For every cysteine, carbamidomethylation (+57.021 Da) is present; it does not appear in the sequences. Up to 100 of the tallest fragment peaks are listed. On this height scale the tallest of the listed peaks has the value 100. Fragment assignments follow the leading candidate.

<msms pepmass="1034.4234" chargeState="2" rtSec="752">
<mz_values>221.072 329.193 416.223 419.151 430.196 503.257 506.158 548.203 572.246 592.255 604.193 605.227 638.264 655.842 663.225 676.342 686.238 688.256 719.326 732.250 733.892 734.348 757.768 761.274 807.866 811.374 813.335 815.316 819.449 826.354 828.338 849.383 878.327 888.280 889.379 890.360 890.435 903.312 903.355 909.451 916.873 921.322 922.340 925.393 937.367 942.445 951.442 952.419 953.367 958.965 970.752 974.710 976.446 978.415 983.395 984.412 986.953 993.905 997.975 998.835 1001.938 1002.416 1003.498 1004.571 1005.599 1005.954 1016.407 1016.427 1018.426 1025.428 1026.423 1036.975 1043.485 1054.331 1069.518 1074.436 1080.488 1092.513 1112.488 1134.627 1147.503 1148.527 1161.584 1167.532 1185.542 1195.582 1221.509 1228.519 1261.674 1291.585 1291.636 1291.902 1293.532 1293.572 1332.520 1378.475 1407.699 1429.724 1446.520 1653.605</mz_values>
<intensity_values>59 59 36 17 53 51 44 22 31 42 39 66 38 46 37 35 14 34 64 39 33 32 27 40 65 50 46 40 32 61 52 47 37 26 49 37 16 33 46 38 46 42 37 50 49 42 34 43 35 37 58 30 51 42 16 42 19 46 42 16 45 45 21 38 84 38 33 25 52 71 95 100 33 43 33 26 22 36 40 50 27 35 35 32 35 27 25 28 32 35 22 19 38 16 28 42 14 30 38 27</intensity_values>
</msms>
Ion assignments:
ion	m/z
y(3)	329.193
y(4)	416.223
y(5)	503.257
y(7)	719.326
y(11)	1147.503
y(13)	1291.585
y(18)(2+)	925.393
b(4)	419.151
b(5)	548.203
b(6)	663.225
b(9)	921.322
y(10)-H2O	1016.427
y(18)-NH3(2+)	916.873
b(9)-H2O	903.312
b(10)-H2O	1016.407
prec-CH4SO(2+)	1002.416
prec-H2O(2+)	1025.428
Proposed sequence: AM(ox)AEEDNGSIGEETDSSPGR
Confidence: 99%
Modifications: oxidation on M2; Molecular formula: C79H126N24O39S; Calculated mass: 2066.8335 Da; Mass error: -0.6 ppm; Share of listed intensity explained: 18%; Cleavages seen: 10 of 19; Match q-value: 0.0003; Protein: Stromal interaction molecule 1 (Stim1, P70302); Protein positions: 652-671; Taxon: Mus musculus; Order taken from the database: A1-M2, A3-E4, G8-S9, I10-E13, T14-D15, P18-R20

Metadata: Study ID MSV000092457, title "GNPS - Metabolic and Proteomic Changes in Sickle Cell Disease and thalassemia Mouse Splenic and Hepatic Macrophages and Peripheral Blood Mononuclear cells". The origin of the sample is Mus musculus. Sample conditions: material: spleen macrophages; health: beta-thalassemia; genotype: Hbbth3/+ (heterozygous beta1/beta2 globin deletion). The peptides come from proteins digested with trypsin. The instrument was timsTOF Pro 2.